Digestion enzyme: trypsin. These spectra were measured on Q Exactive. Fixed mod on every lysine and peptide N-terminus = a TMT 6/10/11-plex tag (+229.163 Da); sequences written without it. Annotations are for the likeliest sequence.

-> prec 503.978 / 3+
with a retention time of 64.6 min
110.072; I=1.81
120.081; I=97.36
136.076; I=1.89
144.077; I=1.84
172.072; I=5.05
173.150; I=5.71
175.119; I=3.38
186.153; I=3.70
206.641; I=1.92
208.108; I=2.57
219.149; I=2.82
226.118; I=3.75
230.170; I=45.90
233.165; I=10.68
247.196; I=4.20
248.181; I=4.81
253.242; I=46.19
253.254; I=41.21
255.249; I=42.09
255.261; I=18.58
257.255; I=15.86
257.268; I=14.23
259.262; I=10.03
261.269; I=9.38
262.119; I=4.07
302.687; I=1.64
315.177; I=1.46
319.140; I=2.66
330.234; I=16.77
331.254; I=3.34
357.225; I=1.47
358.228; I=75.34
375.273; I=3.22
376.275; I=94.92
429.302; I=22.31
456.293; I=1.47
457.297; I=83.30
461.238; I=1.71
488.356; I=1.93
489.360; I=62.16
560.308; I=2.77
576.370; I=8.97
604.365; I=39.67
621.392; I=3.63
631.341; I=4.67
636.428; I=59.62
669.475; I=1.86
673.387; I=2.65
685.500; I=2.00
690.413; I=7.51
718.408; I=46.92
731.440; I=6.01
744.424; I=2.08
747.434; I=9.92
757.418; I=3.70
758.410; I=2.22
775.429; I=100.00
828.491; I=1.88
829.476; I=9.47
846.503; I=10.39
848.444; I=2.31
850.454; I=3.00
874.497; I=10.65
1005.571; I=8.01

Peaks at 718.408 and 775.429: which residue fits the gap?
Gap: 57.021 | Match: glycine (G) | Residue mass: 57.021

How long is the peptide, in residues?
Peptide length = 9 residues.

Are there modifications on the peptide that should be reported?
No, none to report.

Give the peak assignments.
120.081: imm F, 144.077: int(NG-CO), 172.072: int(NG), 230.170: cleaved tag, 262.119: int(FN), 319.140: int(FNG), 330.234: a1, 358.228: b1, 376.275: y1, 429.302: a2, 457.297: b2, 489.360: y2, 576.370: a3, 604.365: b3, 636.428: y3, 690.413: a4, 718.408: b4, 747.434: a5, 757.418: b5-H2O, 758.410: b5-NH3, 775.429: b5, 846.503: a6, 874.497: b6

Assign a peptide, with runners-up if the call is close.
QVFNGVFLK (near certain, 99%)

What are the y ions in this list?
y1, y2 and y3.

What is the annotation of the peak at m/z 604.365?
Peak at m/z 604.365, assigned b3: the first 3 residues (QVF), charge 1+.